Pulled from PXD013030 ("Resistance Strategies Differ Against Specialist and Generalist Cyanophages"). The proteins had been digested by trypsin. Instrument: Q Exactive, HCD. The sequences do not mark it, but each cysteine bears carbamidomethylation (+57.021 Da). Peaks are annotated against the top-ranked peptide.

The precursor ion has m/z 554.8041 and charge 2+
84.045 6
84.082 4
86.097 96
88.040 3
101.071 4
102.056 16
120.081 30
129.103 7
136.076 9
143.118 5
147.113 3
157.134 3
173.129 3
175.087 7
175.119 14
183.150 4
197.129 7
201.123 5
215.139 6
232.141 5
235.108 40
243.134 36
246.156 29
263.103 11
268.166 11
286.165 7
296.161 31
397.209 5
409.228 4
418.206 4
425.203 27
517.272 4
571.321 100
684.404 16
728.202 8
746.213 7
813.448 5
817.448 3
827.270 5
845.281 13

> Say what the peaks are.
571.321 → y5
86.097 → immonium L/I
243.134 → internal LE
296.161 → b3
246.156 → y2
425.203 → b4
102.056 → immonium E
684.404 → y6
175.119 → y1
268.166 → a3
286.165 → y5++
215.139 → internal LE-CO
84.045 → a1
397.209 → a4
813.448 → y7
101.071 → immonium Q
88.040 → immonium D

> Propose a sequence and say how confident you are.
(-17.03)-QALEIPLDAR, probability 99%